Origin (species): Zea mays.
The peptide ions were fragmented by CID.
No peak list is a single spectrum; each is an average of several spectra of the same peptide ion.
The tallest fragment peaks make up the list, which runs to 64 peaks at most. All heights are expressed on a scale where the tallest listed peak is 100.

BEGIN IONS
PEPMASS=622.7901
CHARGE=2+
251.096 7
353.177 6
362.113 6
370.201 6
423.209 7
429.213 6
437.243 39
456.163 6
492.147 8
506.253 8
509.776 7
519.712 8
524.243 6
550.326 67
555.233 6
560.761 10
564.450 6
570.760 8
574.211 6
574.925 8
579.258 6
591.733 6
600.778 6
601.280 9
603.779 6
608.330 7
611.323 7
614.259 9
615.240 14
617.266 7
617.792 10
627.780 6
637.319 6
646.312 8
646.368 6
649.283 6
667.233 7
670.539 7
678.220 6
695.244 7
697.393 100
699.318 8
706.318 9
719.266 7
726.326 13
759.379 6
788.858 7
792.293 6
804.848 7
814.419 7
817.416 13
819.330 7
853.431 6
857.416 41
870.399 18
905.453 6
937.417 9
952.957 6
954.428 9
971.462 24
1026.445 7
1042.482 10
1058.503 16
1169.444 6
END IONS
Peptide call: ADSNC[+57.0215]FIVYR
Confidence: 0.99
PTMs: carbamidomethylation on C5; Chemical formula: C54H81N15O17S; Calculated mass: 1243.5656 Da; Residues the ladder does not order: A1-D2, V8-R10
Assignments: 697.393 -> y5 | 550.326 -> y4 | 857.416 -> y6 | 437.243 -> y3 | 971.462 -> y7 | 1058.503 -> y8 | 954.428 -> y7-NH3 | 614.259 -> precursor-NH3++ | 695.244 -> b6 | 667.233 -> a6 | 429.213 -> y6++ | 362.113 -> internal SNC[+57.0215]